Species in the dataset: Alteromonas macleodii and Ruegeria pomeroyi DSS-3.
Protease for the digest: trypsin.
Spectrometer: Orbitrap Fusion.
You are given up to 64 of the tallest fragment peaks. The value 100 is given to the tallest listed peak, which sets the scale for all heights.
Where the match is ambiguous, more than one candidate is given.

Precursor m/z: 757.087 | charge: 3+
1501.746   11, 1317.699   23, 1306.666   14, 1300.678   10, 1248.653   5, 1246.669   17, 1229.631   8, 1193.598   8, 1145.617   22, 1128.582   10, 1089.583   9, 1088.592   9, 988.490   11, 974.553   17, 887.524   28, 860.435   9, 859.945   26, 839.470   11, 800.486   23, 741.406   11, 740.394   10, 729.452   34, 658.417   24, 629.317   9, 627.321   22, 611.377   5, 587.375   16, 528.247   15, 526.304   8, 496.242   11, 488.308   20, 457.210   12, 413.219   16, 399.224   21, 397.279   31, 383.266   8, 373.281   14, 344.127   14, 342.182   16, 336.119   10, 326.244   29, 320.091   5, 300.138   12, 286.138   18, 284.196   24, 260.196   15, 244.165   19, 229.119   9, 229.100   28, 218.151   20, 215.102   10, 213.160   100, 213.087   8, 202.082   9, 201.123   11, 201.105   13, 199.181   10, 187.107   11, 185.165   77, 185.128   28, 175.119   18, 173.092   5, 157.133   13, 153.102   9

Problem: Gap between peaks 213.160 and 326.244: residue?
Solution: They sit 113.084 apart, and that matches leucine or isoleucine (L/I) (residue mass 113.084).

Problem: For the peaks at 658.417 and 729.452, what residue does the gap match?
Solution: Gap of 71.035 observed, consistent with residue mass 71.037 for alanine (A).

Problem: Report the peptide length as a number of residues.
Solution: Residue count: 23.

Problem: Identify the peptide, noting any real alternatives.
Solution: LVIAVDPMLATGNSSAAAVDLLK
P(correct): 99%

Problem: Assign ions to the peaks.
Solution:
- 157.133: int(IA-CO)
- 173.092: int(AT)
- 185.128: int(IA)
- 185.165: a2
- 187.107: int(VD-CO)
- 201.105: int(PM-CO)
- 201.123: int(DL-CO)
- 202.082: int(NS)
- 213.087: int(DP)
- 213.160: b2
- 215.102: int(VD)
- 229.100: int(PM)
- 229.119: int(DL)
- 260.196: y2
- 284.196: int(VIA)
- 286.138: int(AVD)
- 326.244: b3
- 342.182: int(PML)
- 344.127: int(DPM)
- 373.281: y3
- 383.266: int(VIAV)
- 397.279: b4
- 399.224: int(IAVD)
- 413.219: int(PMLA)
- 457.210: int(DPML)
- 488.308: y4
- 587.375: y5
- 611.377: b6
- 658.417: y6
- 729.452: y7
- 800.486: y8
- 839.470: b8
- 887.524: y9
- 974.553: y10
- 1088.592: y11
- 1128.582: y12-NH3
- 1145.617: y12
- 1229.631: y13-NH3
- 1246.669: y13
- 1300.678: y14-NH3
- 1317.699: y14

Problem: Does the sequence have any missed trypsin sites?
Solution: It has none.